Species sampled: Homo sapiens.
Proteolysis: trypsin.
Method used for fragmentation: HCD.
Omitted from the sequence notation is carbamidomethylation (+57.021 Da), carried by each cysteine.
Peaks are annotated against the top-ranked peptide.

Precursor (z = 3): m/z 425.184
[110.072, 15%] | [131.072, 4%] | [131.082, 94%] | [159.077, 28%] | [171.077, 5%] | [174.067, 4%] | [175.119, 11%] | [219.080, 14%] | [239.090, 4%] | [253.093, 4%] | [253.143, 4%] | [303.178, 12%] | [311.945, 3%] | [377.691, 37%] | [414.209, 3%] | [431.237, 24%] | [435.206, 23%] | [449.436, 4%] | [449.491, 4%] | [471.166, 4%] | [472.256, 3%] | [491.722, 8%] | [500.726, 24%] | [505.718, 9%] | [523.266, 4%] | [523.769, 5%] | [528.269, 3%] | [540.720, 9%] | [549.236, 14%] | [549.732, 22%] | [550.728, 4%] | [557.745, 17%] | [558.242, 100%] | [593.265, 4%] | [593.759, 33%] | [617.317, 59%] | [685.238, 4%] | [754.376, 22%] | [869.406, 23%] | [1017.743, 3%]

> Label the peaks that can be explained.
y1 +R: 175.119
y2 +Q: 303.178
y3 +Q: 431.237
y4 +W: 617.317
y5 +H: 754.376
y5^2+: 377.691
y6 +D: 869.406
y6^2+: 435.206
y7^2+ +M: 500.726
y8^2+ +N(+0.98): 558.242
y9^2+ +A: 593.759
b2 +SA: 159.077
y3-NH3: 414.209
y7-H2O^2+: 491.722
y8-H2O^2+: 549.236
a2: 131.082
internal DH: 253.093
immonium H: 110.072

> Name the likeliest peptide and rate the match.
SAN(+0.98)MDHWQQR
Reliability: 99%

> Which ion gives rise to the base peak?
At m/z 558.242 the ion is y8^2+, which denotes the last 8 residues (NMDHWQQR), charge 2+.

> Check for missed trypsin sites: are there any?
None present.

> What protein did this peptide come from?
Methionine adenosyltransferase 2 subunit beta (MAT2B, Q9NZL9), residues 210 to 219.

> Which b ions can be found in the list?
b2.